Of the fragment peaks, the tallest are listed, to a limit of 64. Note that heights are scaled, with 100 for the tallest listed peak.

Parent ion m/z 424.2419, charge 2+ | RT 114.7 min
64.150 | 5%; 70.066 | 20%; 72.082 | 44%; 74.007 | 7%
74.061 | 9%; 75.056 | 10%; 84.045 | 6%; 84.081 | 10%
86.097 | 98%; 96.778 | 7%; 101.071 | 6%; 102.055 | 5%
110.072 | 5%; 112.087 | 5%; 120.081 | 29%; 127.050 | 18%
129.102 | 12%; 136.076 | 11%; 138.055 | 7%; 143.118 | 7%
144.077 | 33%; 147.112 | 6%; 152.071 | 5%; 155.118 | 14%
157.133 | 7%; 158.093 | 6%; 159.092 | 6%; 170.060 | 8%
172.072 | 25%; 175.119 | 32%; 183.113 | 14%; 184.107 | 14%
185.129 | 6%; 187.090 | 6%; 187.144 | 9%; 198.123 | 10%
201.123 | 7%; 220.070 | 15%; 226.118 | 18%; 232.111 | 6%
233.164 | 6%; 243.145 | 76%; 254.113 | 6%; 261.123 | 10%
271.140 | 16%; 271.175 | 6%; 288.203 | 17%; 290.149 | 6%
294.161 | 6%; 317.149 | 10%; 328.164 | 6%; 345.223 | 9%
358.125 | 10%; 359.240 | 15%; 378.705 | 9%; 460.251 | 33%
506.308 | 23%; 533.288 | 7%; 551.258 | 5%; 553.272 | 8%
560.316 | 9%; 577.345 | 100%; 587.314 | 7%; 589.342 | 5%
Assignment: (+57.02)-NVAFALR (confidence 85%)
Theoretical neutral mass: 846.4712 Da
Precursor mass error: -2.3 ppm
Bond coverage: 6 of 6
Observed mass: 846.469 Da
Peak assignments:
72.08  imm. V
86.10  imm. L/I
112.09  imm. R-NH3
120.08  imm. F
144.08  a1
157.13  internal-AL-CO
158.09  y1-NH3
172.07  b1
175.12  y1
185.13  internal-AL
243.15  a2
254.11  b2-NH3
271.14  b2
271.18  y2-NH3
288.20  y2
290.15  internal-AFA
359.24  y3
506.31  y4
560.32  y5-NH3
577.35  y5

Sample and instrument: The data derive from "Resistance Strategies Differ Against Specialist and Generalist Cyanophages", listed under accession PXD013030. The sample: organism: Synechococcus; treatment: cyanophage infection. Protease: trypsin. Mass spectrometer: Q Exactive. Fragmentation method: HCD.